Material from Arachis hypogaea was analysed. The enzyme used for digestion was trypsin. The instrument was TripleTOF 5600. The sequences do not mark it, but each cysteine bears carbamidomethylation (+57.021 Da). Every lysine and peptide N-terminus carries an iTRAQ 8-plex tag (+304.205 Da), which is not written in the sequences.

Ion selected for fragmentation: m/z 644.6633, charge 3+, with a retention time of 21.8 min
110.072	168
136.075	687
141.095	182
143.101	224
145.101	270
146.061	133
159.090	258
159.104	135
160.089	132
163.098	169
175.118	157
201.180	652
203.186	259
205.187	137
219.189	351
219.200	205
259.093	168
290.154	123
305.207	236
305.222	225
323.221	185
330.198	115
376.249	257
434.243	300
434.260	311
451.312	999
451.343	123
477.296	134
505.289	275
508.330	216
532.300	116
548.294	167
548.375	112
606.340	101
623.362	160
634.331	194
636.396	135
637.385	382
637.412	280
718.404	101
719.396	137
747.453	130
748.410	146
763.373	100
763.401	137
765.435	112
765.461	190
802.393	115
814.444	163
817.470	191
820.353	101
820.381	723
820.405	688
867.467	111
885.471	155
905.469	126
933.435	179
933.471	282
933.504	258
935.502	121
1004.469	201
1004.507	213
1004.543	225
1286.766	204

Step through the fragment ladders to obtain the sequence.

The precursor ion (m/z 644.6633, charge 3+) has a neutral mass of 1930.968 Da.

For the y series, read from the C-terminus and start from water plus a proton (19.018):
y1 451.312: +432.294 = K(+304.21)
y2 637.385: +186.073 = W
y3 765.461: +128.076 = Q
Remaining mass between the last y ion and MH+: 1166.51 = residues left unassigned

Take a proton (1.007) as the start and read the b series from the N-terminus:
b1 434.260: +433.253 = E with the terminal +304.21
b2 505.289: +71.029 = A
b3 634.331: +129.042 = E
b4 763.373: +129.042 = E
b5 820.405: +57.032 = G
b6 933.471: +113.066 = L/I
b7 1004.507: +71.036 = A

Joining the ladders at b 1004.507 and y 765.461: 163.01 = Y

For the matched peptide, EAEEGIAYQWK, the calculated mass is 1931.025 Da. The mass differences alone cannot distinguish L from I.

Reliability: 0.99
Ions assigned:
imm(Y) 136.075
imm(W) 159.090
b1 434.260
y1 451.312
a2 477.296
b2 505.289
a3 606.340
b3 634.331
y2 637.385
b4 763.373
y3 765.461
b5-H2O 802.393
b5 820.405
b6 933.471
b7 1004.507